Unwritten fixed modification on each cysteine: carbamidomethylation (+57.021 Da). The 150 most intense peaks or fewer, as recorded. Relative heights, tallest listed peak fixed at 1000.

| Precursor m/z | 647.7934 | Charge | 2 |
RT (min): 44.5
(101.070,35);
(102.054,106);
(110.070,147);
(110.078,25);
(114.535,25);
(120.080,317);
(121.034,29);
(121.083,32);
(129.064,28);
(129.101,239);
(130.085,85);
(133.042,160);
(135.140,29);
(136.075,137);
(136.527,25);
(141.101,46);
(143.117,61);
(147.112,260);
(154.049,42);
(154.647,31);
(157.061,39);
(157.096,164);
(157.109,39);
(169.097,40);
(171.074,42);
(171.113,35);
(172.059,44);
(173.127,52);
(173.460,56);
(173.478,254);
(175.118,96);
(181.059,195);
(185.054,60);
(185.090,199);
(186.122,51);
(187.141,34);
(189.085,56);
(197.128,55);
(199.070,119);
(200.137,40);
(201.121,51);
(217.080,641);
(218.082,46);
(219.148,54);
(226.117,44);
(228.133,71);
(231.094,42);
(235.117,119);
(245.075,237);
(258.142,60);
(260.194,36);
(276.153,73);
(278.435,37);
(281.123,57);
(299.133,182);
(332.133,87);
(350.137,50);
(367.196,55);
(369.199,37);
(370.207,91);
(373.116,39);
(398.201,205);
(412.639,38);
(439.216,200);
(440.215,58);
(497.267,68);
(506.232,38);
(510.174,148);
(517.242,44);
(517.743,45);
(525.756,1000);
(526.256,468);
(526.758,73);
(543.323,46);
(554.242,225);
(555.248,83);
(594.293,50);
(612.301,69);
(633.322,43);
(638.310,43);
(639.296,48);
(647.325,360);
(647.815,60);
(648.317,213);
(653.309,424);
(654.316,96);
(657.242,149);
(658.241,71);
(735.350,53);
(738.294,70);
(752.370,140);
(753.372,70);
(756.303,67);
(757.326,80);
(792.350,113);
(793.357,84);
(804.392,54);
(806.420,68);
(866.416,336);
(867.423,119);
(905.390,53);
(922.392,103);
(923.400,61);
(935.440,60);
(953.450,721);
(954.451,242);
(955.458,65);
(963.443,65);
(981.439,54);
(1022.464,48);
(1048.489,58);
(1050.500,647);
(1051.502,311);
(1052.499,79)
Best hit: DEPSNVVDYEK (prob. 99%)
PTMs: none; Elemental formula: C55H83N13O23; Monoisotopic mass: 1293.5725 Da; Matched intensity: 60%; Neutral mass: 1293.572 Da; Order taken from the database: D1-E2
Interpreted peaks:
- 147.112: y1
- 276.153: y2
- 439.216: y3
- 554.242: y4
- 653.309: y5
- 752.370: y6
- 866.416: y7
- 953.450: y8
- 1050.500: y9
- 525.756: y9^2+
- 245.075: b2
- 129.101: y1-H2O
- 130.085: y1-NH3
- 258.142: y2-H2O
- 735.350: y6-NH3
- 935.440: y8-H2O
- 517.242: y9-NH3^2+
- 217.080: a2
- 157.096: int(PS-CO)
- 185.090: int(PS)
- 281.123: int(PSN-H2O)
- 299.133: int(PSN)
- 398.201: int(PSNV)
- 497.267: int(PSNVV)
- 102.054: immonium E
- 136.075: immonium Y
- 218.082: a2 iso1
- 440.215: y3 iso1
- 517.743: y9-NH3^2+ iso1
- 526.256: y9^2+ iso1
- 526.758: y9^2+ iso2
- 555.248: y4 iso1
- 654.316: y5 iso1
- 753.372: y6 iso1
- 867.423: y7 iso1
- 954.451: y8 iso1
- 955.458: y8 iso2
- 1051.502: y9 iso1
- 1052.499: y9 iso2
Further peaks fit a co-eluting peptide: HPDCFVCTECEENLK/3 at m/z 646.60, with b2 235.117, y2 260.194, b4 510.174, b5 657.242, b6 756.303, y6 792.350

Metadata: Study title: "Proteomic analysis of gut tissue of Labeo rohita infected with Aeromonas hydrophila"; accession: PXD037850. Source organism: Labeo rohita. Recorded for this sample: material: intestine tissue; treatment: vehicle (PBS injection); time: 48 hours post infection. The sample was digested using trypsin. The instrument was Orbitrap Fusion, and the fragmentation method was HCD.